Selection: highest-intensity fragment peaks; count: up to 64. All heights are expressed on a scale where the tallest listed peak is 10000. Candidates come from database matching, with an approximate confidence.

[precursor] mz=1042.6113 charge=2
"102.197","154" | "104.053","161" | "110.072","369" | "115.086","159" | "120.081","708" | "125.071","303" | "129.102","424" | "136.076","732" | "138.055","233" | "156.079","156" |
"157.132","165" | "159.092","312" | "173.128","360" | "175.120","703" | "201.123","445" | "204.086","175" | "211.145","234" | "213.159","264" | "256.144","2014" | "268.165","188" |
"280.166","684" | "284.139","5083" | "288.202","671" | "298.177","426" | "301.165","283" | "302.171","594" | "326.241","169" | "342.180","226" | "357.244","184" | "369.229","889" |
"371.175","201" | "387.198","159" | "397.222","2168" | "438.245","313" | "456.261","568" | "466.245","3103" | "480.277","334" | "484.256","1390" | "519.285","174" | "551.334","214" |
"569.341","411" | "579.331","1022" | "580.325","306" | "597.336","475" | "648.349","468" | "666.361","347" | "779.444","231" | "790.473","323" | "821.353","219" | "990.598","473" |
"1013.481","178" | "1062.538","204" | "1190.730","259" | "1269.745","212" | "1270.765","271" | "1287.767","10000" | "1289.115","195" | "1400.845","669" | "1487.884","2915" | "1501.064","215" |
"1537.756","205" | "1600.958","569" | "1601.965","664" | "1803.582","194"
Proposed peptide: SLPWISIPTVSLFLLELR (confident)
Molecular formula: C101H162N22O25
Monoisotopic mass: 2083.2081 Da
Error: -0.0 ppm
Species: Mus musculus
Observed mass: 2083.208 Da
Fragment annotation:
1287.767	y11
284.139	internal PW
466.245	b4-H2O
1487.884	y13
397.222	internal LPW
256.144	internal PW-CO
484.256	b4
579.331	b5-H2O
120.081	imm F
175.120	y1
280.166	b3-H2O
288.202	y2
1400.845	y12
1601.965	y14 iso1
1600.958	y14
456.261	a4
597.336	b5
990.598	y8
201.123	b2
298.177	b3
569.341	a5
173.128	a2
666.361	b6-H2O
790.473	y6
159.092	imm W
1270.765	y11-NH3
1190.730	y10
211.145	internal LP
779.444	b7-H2O
1269.745	y11-H2O

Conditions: Sample origin: Mus musculus. Sample details: genotype: wild type; material: intestine; extract: integral membrane fraction (carbonate-extracted); time: adult. Proteolysis: trypsin.